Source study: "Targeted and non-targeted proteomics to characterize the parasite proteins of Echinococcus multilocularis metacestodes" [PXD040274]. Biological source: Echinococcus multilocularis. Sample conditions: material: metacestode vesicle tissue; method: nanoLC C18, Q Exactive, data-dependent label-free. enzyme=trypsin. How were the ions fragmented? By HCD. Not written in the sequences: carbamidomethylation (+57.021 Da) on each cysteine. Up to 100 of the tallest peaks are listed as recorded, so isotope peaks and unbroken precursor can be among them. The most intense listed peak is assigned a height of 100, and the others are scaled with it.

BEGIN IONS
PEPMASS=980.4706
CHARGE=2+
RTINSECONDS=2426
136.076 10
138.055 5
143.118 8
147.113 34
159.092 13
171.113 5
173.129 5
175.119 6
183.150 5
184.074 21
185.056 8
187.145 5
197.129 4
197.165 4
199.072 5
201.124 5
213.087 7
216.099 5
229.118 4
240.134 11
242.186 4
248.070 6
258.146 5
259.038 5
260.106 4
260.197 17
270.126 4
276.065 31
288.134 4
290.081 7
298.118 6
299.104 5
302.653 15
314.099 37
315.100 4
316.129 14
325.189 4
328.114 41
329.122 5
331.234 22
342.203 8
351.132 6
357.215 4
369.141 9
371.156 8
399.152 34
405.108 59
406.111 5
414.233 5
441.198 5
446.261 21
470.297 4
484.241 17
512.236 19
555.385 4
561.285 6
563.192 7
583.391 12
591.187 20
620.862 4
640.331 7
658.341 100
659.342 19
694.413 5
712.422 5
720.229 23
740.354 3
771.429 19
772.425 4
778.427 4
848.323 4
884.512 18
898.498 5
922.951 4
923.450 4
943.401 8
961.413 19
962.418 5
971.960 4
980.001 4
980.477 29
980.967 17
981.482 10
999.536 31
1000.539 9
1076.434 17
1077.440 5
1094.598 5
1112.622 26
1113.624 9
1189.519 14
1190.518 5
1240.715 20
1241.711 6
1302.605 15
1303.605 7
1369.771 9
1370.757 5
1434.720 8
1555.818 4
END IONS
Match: DCEWEKIDLLPDDALK - very strong
PTMs: only the fixed ones | Theoretical neutral mass: 1958.9295 Da | Precursor mass error: -1.5 ppm | Bond coverage: 15 of 15 | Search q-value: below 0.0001 | Species: Echinococcus multilocularis | Neutral mass: 1958.927 Da | Residues whose order the peaks leave open: none
Peak annotations: 147.11 y1 | 260.20 y2 | 331.23 y3 | 446.26 y4 | 561.29 y5 | 658.34 y6 | 771.43 y7 | 884.51 y8 | 999.54 y9 | 1112.62 y10 | 1240.72 y11 | 620.86 y11^2 | 778.43 y13^2 | 922.95 y15^2 | 276.07 b2 | 405.11 b3 | 591.19 b4 | 720.23 b5 | 848.32 b6 | 961.41 b7 | 1076.43 b8 | 1189.52 b9 | 1302.61 b10 | 242.19 y2-H2O | 640.33 y6-H2O | 943.40 b7-H2O | 248.07 a2 | 563.19 a4 | 971.96 p-NH3^2 | 980.48 p^2 | 201.12 internal ID-CO | 213.09 internal PD | 229.12 internal ID | 240.13 internal EK-H2O | 258.15 internal EK | 288.13 internal EW-CO | 290.08 internal CE | 298.12 internal EW-H2O | 316.13 internal EW | 328.11 internal PDD | 342.20 internal IDL | 357.22 internal KID | 399.15 internal PDDA | 441.20 internal LPDD | 470.30 internal KIDL | 512.24 internal PDDAL | 159.09 immonium W | 406.11 b3 M+1 | 659.34 y6 M+1 | 923.45 y15^2 M+1 | 962.42 b7 M+1 | 1000.54 y9 M+1 | 1077.44 b8 M+1 | 1113.62 y10 M+1 | 1190.52 b9 M+1 | 1241.71 y11 M+1 | 1303.61 b10 M+1